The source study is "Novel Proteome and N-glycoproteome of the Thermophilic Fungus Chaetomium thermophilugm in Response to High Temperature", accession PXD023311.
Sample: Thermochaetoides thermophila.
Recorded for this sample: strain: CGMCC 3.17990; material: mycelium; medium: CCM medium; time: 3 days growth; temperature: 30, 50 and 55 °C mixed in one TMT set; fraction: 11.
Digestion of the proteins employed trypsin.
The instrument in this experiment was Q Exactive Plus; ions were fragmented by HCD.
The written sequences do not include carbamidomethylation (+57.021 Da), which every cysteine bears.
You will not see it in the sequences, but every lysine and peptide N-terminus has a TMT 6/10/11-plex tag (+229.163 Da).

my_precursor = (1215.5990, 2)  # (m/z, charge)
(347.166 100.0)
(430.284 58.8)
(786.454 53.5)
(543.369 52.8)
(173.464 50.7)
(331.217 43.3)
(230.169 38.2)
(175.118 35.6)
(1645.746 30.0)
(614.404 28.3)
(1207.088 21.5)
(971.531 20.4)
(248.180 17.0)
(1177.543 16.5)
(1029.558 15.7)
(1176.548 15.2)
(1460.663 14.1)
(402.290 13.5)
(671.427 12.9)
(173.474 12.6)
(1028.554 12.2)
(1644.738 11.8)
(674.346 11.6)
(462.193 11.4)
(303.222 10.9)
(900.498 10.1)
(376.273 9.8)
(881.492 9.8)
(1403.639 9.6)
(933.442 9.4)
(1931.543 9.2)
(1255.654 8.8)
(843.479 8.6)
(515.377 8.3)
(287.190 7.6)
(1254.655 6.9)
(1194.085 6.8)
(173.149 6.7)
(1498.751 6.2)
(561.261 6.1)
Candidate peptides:
  TVLAGN[Deamidated]GGAGPEGWCVLVDGDR (prob. 0.99)
Mods: deamidation on N6
Monoisotopic mass: 2429.1848 Da
Precursor error: -0.6 ppm
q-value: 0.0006
Measured neutral mass: 2429.183 Da
Order taken from the database: P11-E12, G13-W14, C15-V16, G20-D21
Assigned peaks: y1 +R 175.118, y3 +GD 347.166, y4 +D 462.193, y5 +V 561.261, y6 +L 674.346, y8 +CV 933.442, y10 +GW 1176.548, y16 1644.738, b1 +T 331.217, b2 +V 430.284, b3 +L 543.369, b4 +A 614.404, b5 +G 671.427, b6 +N[Deamidated] 786.454, b7 +G 843.479, b8 +G 900.498, b9 +A 971.531, b10 +G 1028.554, b12 +PE 1254.655, a1 303.222, a2 402.290, a3 515.377, precursor-NH3++ 1207.088, cleaved tag 230.169, b10 isotope 1029.558, y10 isotope 1177.543, b12 isotope 1255.654